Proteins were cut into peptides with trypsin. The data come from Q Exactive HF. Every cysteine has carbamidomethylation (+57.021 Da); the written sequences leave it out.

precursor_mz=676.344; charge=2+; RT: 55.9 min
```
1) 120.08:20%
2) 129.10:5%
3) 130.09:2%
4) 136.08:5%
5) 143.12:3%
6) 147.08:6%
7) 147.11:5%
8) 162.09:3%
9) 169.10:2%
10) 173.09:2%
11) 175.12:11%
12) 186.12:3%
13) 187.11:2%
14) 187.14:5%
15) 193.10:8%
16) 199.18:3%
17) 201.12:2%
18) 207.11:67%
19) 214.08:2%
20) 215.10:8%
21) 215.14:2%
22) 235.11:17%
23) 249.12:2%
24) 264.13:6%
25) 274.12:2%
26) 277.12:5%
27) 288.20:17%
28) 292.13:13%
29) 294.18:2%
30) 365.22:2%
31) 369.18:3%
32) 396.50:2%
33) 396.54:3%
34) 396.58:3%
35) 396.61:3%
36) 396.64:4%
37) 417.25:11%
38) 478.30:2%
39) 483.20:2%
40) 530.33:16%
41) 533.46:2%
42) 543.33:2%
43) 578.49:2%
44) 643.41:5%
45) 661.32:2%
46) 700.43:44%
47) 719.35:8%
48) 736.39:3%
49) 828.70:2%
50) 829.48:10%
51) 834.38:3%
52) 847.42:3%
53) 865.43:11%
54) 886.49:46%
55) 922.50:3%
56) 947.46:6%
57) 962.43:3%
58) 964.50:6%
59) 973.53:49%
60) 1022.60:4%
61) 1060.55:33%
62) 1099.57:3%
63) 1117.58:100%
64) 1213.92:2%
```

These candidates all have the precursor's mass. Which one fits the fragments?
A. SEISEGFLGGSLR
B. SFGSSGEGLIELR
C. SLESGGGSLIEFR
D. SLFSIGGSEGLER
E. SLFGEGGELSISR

B, i.e. SFGSSGEGLIELR. Matched b and y ions per candidate: 2 for A, 13 for B, 2 for C, 3 for D and 2 for E.

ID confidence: 0.99
What each peak is:
mz,ion
120.08,F immonium
175.12,y1
207.11,a2
235.11,b2
264.13,a3
274.12,b3-H2O
288.20,y2
292.13,b3
417.25,y3
530.33,y4
643.41,y5
700.43,y6
829.48,y7
886.49,y8
973.53,y9
1060.55,y10
1099.57,y11-H2O
1117.58,y11